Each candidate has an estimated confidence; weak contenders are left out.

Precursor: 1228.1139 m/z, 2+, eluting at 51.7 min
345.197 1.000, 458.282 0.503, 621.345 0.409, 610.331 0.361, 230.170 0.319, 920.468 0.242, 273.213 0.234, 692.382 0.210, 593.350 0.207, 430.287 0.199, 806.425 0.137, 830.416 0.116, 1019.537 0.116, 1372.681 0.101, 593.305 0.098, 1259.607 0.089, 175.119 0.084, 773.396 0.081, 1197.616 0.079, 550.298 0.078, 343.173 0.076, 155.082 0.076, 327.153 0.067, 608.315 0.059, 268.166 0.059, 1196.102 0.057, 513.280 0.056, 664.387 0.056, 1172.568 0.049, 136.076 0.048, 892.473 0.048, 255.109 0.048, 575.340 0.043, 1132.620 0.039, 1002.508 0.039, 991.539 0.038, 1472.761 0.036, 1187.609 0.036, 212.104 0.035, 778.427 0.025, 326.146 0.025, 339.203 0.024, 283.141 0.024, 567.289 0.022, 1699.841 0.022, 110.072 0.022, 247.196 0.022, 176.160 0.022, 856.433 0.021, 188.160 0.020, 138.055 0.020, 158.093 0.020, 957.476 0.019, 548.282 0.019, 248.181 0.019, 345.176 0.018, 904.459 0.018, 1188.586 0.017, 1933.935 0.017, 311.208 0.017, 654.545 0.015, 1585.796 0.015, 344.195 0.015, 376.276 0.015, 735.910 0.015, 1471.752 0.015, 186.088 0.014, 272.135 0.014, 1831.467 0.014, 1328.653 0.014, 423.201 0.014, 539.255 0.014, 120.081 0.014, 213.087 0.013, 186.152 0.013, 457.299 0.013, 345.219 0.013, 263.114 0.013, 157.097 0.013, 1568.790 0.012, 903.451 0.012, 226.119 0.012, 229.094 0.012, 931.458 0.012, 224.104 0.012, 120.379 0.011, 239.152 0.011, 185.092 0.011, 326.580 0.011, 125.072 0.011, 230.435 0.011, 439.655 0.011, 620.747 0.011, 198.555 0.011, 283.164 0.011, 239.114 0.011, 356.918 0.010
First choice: (+229.16)-DLYANNVLSGGTTM(+15.99)YPGIAD(-18.01)R (highly likely, 90%)
PTMs: a TMT 6/10/11-plex tag on the N-terminus, oxidation on M14 and dehydration on D20; Elemental formula: C104[13C]4H168N27[15N]O35S; Precursor error: +3.3 ppm; Residues whose order the peaks leave open: S9-M14, G17-I18
Fragment annotation:
- imm Y, 136.076
- int(PG), 155.082
- y1-NH3, 158.093
- y1, 175.119
- int(AN), 186.088
- int(NN), 229.094
- tag ion, 230.170
- y2-NH3, 255.109
- int(PGI), 268.166
- y2, 272.135
- y3-NH3, 326.146
- int(PGIA), 339.203
- y3, 343.173
- b1, 345.197
- a2, 430.287
- b2, 458.282
- y5, 513.280
- y6-NH3, 593.305
- a3, 593.350
- y6, 610.331
- b3, 621.345
- a4, 664.387
- b4, 692.382
- y7, 773.396
- a5, 778.427
- b5, 806.425
- y8-CH4SO, 856.433
- a6, 892.473
- b6, 920.468
- y9-CH4SO, 957.476
- a7, 991.539
- b7-NH3, 1002.508
- b7, 1019.537
- b8, 1132.620
- y12-CH4SO, 1172.568
- y13-CH4SO, 1259.607
- y14-CH4SO, 1372.681
- y15-CH4SO, 1471.752
- y16-CH4SO, 1585.796
- y17-CH4SO, 1699.841
- y19-CH4SO, 1933.935

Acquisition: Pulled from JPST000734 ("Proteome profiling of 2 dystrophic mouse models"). The material is from Mus musculus. Sample conditions: strain: C57BL/6 background; material: tibialis anterior muscle; health: mixed: healthy and Duchenne muscular dystrophy models; multiplexed genotypes: wild type, mdx, mdx52 (3 mice each); fraction: IEF fraction 21. The proteins underwent trypsin digestion. The measurements used Q Exactive as the mass spectrometer and HCD for fragmentation.